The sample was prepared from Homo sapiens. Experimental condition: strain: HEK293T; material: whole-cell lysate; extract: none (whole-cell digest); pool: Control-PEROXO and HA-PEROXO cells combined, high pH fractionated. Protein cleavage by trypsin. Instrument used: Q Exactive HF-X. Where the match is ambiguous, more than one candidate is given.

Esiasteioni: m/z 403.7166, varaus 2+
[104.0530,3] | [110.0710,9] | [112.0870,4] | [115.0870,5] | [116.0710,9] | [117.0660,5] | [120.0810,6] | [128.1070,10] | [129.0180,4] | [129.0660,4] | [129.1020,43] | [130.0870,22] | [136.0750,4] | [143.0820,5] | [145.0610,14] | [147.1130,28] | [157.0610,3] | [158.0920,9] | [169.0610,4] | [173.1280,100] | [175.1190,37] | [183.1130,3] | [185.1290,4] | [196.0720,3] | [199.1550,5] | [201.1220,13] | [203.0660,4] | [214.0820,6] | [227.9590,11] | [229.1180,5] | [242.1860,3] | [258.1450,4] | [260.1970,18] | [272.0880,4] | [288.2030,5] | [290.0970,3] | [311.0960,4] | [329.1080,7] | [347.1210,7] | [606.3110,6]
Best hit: SLGSSDLK
Probability: 95%
Other contenders: none
Elemental formula: C33H59N9O14; Calculated mass: 805.4181 Da; Precursor error: +0.6 ppm; Explained intensity: 64%; Bonds covered: 4 of 7; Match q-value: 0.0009; Protein match: 3-hydroxyisobutyryl-CoA hydrolase, mitochondrial (HIBCH, Q6NVY1); Position in protein: 378-385
Explained peaks: [(117.0660, "internal GS-CO"), (129.1020, "y1-H2O"), (130.0870, "y1-NH3"), (145.0610, "internal GS"), (147.1130, "y1"), (173.1280, "a2"), (183.1130, "b2-H2O"), (201.1220, "b2"), (203.0660, "internal SD"), (229.1180, "internal DL"), (242.1860, "y2-H2O"), (258.1450, "b3"), (260.1970, "y2"), (272.0880, "internal SSD-H2O"), (290.0970, "internal SSD"), (347.1210, "internal GSSD"), (606.3110, "y6")]